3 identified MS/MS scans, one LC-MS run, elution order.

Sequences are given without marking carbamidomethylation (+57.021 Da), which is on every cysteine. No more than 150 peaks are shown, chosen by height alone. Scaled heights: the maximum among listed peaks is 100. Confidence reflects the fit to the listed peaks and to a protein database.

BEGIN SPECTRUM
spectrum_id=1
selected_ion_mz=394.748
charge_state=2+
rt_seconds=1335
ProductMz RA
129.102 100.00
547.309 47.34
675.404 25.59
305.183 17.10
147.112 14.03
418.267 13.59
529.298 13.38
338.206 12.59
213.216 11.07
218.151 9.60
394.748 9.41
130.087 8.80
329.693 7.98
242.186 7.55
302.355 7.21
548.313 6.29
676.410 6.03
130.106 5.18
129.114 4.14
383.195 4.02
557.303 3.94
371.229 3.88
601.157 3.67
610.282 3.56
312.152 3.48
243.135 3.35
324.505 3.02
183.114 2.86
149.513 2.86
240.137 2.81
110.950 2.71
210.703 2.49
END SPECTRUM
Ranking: {"LKEISAK": "confident, 99%"}
Mods: none; Calculated mass: 787.4804 Da; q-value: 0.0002; Residues whose order the peaks leave open: none
Labelled peaks:
- y1-H2O, 129.102
- y1-NH3, 130.087
- y1-H2O isotope, 130.106
- y1, 147.112
- y2, 218.151
- b2, 242.186
- int. EI, 243.135
- y3, 305.183
- y6-NH3 2+, 329.693
- y6 2+, 338.206
- b3, 371.229
- precursor 2+, 394.748
- y4, 418.267
- y5-H2O, 529.298
- y5, 547.309
- y5 isotope, 548.313
- y6, 675.404
- y6 isotope, 676.410

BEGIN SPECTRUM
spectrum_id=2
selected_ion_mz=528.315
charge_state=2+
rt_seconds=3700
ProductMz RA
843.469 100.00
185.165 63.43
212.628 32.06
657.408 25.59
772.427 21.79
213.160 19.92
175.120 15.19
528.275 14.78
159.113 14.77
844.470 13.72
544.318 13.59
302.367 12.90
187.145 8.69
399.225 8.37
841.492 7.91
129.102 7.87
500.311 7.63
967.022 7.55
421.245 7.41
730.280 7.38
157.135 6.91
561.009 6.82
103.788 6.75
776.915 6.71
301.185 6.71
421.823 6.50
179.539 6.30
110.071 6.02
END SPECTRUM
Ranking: {"VIADIQIQR": "confident, 99%"}
Mods: none; Calculated mass: 1054.6135 Da; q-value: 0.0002; Residues whose order the peaks leave open: V1-I2, Q6-Q8
Labelled peaks:
- y1, 175.120
- a2, 185.165
- b2, 213.160
- b4, 399.225
- y4, 544.318
- y5, 657.408
- y6, 772.427
- y7, 843.469
- y7 isotope, 844.470

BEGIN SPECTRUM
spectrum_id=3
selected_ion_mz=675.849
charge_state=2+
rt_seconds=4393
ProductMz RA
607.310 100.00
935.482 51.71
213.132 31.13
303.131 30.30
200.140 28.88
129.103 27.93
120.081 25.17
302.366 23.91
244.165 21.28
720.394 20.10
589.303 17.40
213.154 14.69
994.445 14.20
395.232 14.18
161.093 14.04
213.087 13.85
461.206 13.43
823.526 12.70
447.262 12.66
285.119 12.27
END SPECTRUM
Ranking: {"TSNISQIPDFTK": "probable, 90%"}
Mods: none; Calculated mass: 1349.6827 Da; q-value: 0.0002; Residues whose order the peaks leave open: T1-N3, S5-Q6, P8-D9, F10-K12
Labelled peaks:
- immonium F, 120.081
- y1-H2O, 129.103
- a2, 161.093
- int. PD, 213.087
- b3-H2O, 285.119
- b3, 303.131
- y3, 395.232
- int. PDFT, 461.206
- y5-H2O, 589.303
- y5, 607.310
- y6, 720.394
- y8, 935.482

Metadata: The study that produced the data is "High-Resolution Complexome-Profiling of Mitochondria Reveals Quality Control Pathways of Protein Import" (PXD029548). The analysed material came from Saccharomyces cerevisiae. Complexome profiling of yeast mitochondria: digitonin-solubilised mitochondrial protein assemblies were separated by blue native gel electrophoresis, the gel lane was cryo-sliced into 0.3 mm slices and each slice was analysed by quantitative LC-MS to build abundance-mass profiles for the mitochondrial proteome. The profiles were used to find assemblies and quality-control factors at the protein import gate. Conditions of this sample: material: isolated mitochondria; extract: digitonin-solubilised protein complexes, blue native gel slice; fraction: gel slice 113. Protease used: trypsin. Instrument of acquisition: Orbitrap Exploris 480.